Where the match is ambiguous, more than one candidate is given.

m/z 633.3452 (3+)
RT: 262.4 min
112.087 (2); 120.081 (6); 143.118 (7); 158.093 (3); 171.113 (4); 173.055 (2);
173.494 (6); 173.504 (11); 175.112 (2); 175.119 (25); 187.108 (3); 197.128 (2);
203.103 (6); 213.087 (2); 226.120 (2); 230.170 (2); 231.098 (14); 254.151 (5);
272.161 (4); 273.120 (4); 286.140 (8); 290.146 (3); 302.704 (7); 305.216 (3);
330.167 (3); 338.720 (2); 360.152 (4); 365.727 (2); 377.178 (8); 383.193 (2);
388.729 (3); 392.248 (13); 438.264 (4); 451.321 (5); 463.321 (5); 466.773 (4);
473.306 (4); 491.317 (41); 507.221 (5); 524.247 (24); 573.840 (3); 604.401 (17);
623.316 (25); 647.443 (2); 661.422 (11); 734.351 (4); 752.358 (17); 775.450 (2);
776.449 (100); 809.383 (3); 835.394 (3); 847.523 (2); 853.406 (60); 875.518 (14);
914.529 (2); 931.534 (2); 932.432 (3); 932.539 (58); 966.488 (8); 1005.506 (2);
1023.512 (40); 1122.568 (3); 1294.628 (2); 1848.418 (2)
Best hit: (tmtpro)-SVLGDVGITEVFSDR
Estimated probability: 99%
Intensity explained: 88% | Bond coverage: 14 of 14 | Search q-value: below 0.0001 | Protein match: Alpha-1-antiproteinase (SERPINA1, P34955) | Observed mass: 1897.014 Da | Residues whose order the peaks leave open: none
Fragment matches:
- b5, 776.449
- y7, 853.406
- b7, 932.539
- b2, 491.317
- y9, 1023.512
- y5, 623.316
- y1, 175.119
- y4, 524.247
- b3, 604.401
- y6, 752.358
- int(TE), 231.098
- b6, 875.518
- b1, 392.248
- b4, 661.422
- y3, 377.178
- int(LGD), 286.140
- y8, 966.488
- int(LG-CO), 143.118
- int(TE-CO), 203.103
- immonium F, 120.081
- a2, 463.321
- y4-NH3, 507.221
- int(GIT-H2O), 254.151
- b2-H2O, 473.306
- y2-NH3, 273.120
- y6-H2O, 734.351
- int(GIT), 272.161
- int(LG), 171.113
- y3-NH3, 360.152
- int(TEV), 330.167
- y7-H2O, 835.394
- y2, 290.146
- cleaved tag, 305.216
- y1-NH3, 158.093
- b7-H2O, 914.529
- a6, 847.523
- y9-H2O, 1005.506
- int(TE-H2O), 213.087
- int(GD), 173.055
- y12, 1294.628
- immonium R-NH3, 112.087

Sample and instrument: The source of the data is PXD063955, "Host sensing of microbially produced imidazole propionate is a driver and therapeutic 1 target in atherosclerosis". Biological source: Mus musculus. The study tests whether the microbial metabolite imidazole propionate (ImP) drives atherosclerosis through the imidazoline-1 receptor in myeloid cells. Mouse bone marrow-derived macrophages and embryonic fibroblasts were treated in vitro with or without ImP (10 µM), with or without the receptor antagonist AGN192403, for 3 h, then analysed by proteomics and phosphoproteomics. Proteolysis: trypsin. The spectra come from Orbitrap Fusion, and fragmentation was by HCD.